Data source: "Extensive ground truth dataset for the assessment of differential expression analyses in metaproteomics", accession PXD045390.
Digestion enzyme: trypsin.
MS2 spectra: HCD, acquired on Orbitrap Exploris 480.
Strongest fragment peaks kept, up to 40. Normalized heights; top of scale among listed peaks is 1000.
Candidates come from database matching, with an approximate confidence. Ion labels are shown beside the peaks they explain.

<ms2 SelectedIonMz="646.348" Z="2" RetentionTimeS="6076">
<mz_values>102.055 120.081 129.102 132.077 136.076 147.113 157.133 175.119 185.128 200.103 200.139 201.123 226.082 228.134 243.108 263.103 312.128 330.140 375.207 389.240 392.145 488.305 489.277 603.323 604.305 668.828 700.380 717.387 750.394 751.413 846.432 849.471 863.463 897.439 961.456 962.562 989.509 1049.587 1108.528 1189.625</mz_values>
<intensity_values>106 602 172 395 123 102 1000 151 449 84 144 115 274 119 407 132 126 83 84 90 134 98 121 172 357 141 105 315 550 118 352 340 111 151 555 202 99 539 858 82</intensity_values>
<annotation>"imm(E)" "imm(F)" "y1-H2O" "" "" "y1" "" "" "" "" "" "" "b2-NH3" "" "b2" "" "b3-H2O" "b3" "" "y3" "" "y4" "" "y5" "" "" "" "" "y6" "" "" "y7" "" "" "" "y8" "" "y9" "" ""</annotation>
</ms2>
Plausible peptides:
1. NQSLVFDVLEK (prob. 0.99)
Modifications: none; Theoretical neutral mass: 1290.6820 Da; Bonds covered: 8 of 10; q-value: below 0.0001; Residues the ladder does not order: N1-Q2, L9-E10
Probable co-eluting peptide: AIFDEIDNSLR (2+, m/z 646.83): 175.119 (y1), 185.128 (b2), 489.277 (y4), 604.305 (y5), 717.387 (y6), 846.432 (y7), 961.456 (y8), 1108.528 (y9)